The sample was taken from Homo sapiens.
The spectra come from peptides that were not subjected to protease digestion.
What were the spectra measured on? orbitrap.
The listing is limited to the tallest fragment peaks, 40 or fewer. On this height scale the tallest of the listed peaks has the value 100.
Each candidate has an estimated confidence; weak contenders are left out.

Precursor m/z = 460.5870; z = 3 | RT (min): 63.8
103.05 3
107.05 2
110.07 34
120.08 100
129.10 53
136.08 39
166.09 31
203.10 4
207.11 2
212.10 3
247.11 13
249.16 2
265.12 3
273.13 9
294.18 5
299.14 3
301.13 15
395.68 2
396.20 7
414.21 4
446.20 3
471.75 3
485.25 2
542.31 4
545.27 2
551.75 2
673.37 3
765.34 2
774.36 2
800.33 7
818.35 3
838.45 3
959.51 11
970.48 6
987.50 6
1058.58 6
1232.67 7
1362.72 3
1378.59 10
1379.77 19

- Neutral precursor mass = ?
  In daltons, 1378.739, from (m/z − 1.00728) × 3.

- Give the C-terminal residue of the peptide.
  It is phenylalanine (F).

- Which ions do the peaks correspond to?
  110.07 [immonium H]; 120.08 [immonium F]; 136.08 [immonium Y]; 166.09 [y1]; 212.10 [internal PN]; 273.13 [a2]; 294.18 [y2]; 299.14 [internal PNS]; 301.13 [b2]; 396.20 [b3-H2O]; 414.21 [b3]; 446.20 [internal PNSF]; 485.25 [b8-H2O^2]; 542.31 [b4]; 545.27 [internal PNSFV]; 673.37 [internal PNSFVK]; 838.45 [y7]; 959.51 [a8]; 970.48 [b8-NH3]; 987.50 [b8]

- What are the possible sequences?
  HYLKPNSFVKF
Certainty: confident

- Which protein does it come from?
  Mini-chromosome maintenance complex-binding protein (MCMBP, Q9BTE3), residues 58 to 68.

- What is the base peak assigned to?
  Peak at m/z 120.08, assigned immonium F: the immonium ion of phenylalanine.

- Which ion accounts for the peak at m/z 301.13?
  The ion b2 accounts for m/z 301.13: the first 2 residues (HY), charge 1+.

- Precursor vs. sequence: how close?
  Calculated m/z 460.5872 implies an error of -0.4 ppm.